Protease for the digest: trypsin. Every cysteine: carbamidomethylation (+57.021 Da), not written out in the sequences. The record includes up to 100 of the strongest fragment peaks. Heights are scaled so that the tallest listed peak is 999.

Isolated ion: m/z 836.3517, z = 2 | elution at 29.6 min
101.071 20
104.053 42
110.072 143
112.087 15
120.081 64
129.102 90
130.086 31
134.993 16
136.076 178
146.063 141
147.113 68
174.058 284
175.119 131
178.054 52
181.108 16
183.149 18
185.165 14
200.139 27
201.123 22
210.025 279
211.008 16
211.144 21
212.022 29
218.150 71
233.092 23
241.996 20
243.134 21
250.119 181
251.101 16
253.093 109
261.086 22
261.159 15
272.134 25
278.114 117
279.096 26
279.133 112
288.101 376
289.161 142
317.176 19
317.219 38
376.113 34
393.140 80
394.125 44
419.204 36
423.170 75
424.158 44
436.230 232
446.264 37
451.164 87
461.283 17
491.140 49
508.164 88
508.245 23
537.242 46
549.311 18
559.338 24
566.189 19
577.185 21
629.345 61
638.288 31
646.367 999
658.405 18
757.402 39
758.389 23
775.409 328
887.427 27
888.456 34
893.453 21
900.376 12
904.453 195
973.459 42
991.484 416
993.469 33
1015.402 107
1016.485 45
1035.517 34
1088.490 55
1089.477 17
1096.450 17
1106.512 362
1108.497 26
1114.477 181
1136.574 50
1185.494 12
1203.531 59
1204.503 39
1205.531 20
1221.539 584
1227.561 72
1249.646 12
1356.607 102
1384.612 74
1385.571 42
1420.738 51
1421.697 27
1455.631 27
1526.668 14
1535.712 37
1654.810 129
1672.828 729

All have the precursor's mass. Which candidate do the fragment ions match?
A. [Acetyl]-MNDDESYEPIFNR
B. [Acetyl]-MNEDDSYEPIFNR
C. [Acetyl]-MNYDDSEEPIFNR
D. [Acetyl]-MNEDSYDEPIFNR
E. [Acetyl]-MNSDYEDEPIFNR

C, [Acetyl]-MNYDDSEEPIFNR. b and y ions matched: 9 for A, 9 for B, 15 for C, 9 for D and 9 for E.

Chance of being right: 0.99
Ions assigned:
y1	175.12
y2	289.16
y3	436.23
y4	549.31
y5	646.37
y6	775.41
y7	904.45
y8	991.48
y9	1106.51
y10	1221.54
y11	1384.61
b1	174.06
b2	288.10
b3	451.16
b4	566.19
y2-NH3	272.13
y3-NH3	419.20
y5-NH3	629.35
y6-H2O	757.40
y6-NH3	758.39
y7-NH3	887.43
y9-NH3	1089.48
y10-H2O	1203.53
y10-NH3	1204.50
a1	146.06
a3	423.17
int. PI-CO	183.15
int. PI	211.14
int. NY-CO	250.12
int. YD-CO	251.10
int. IF	261.16
int. NY	278.11
int. YD	279.10
int. NYD	393.14
int. YDD	394.13
int. NYDD	508.16
M immonium	104.05
R-NH3 immonium	112.09
F immonium	120.08
Y immonium	136.08